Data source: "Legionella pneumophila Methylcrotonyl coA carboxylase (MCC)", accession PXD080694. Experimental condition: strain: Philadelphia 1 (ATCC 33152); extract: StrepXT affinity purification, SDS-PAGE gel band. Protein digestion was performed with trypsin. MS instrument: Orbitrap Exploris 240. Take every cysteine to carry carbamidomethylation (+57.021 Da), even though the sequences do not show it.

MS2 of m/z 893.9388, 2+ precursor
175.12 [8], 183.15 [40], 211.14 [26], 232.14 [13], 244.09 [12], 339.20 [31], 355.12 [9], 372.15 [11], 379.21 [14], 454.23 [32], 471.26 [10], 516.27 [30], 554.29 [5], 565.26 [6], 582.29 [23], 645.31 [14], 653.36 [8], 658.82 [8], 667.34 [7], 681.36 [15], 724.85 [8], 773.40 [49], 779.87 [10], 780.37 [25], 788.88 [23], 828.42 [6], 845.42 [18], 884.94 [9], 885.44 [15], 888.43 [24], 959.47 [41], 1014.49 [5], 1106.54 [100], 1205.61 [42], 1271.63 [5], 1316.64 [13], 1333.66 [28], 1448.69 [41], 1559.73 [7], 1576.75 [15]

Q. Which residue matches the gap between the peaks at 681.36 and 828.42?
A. A gap of 147.06 fits phenylalanine (F), residue mass 147.07.

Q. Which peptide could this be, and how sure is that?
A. PLQDQVFADKEHFGR
Estimated confidence: 0.90

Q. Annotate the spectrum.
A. y1 = 175.12; a2 = 183.15; b2 = 211.14; y2 = 232.14; internal QD = 244.09; b3 = 339.20; internal QDQ = 372.15; y3 = 379.21; b4 = 454.23; y4 = 516.27; a5 = 554.29; b5-NH3 = 565.26; b5 = 582.29; y5 = 645.31; a6 = 653.36; y11-NH3++ = 658.82; y11++ = 667.34; b6 = 681.36; y12++ = 724.85; y6 = 773.40; y13-H2O++ = 779.87; y13-NH3++ = 780.37; y13++ = 788.88; b7 = 828.42; y14++ = 845.42; parent-H2O++ = 884.94; parent-NH3++ = 885.44; y7 = 888.43; y8 = 959.47; b9 = 1014.49; y9 = 1106.54; y10 = 1205.61; b11 = 1271.63; y11-NH3 = 1316.64; y11 = 1333.66; y12 = 1448.69; y13-NH3 = 1559.73; y13 = 1576.75

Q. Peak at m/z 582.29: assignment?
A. The peak at m/z 582.29 is the ion b5, which here means the first 5 residues (PLQDQ), charge 1+.

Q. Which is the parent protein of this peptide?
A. Propionyl CoA carboxylase beta subunit (lpg1827, Q5ZUH1, Legionella pneumophila), residues 151 to 165.